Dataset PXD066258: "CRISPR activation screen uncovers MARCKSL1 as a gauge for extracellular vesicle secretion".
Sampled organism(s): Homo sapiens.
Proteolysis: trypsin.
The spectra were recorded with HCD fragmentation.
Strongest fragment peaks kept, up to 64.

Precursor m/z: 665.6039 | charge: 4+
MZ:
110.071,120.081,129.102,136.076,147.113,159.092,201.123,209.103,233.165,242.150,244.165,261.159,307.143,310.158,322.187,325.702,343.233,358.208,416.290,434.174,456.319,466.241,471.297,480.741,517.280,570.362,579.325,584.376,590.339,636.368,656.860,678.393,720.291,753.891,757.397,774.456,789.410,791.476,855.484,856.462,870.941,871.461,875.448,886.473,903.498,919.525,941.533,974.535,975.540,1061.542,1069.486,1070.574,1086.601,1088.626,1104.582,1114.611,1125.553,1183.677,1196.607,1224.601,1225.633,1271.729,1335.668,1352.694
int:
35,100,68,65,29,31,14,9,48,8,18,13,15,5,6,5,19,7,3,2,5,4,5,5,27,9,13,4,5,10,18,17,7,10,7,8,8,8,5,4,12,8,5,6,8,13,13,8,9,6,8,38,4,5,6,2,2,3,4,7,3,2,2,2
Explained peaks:
ion	m/z
y1	147.11
y2	307.14
y4	517.28
y13++	753.89
y14++	789.41
y15++	870.94
b4	466.24
b5	579.33
b6	678.39
b7	791.48
y1-H2O	129.10
y9-NH3	1061.54
b7-NH3	774.46
imm H	110.07
imm Y	136.08
First choice: TLHNLVIQYASQGRYEVAVPLC(cam)K
Confidence: 0.90
Next best: -
Elemental formula: C119H191N33O34S | Calculated monoisotopic mass: 2658.3952 Da | Mass error: -3.3 ppm | Explained intensity: 38% | Bond coverage: 10 of 22 | Precursor neutral mass: 2658.386 Da | Order taken from the database: T1-N4, S11-V19, P20-L21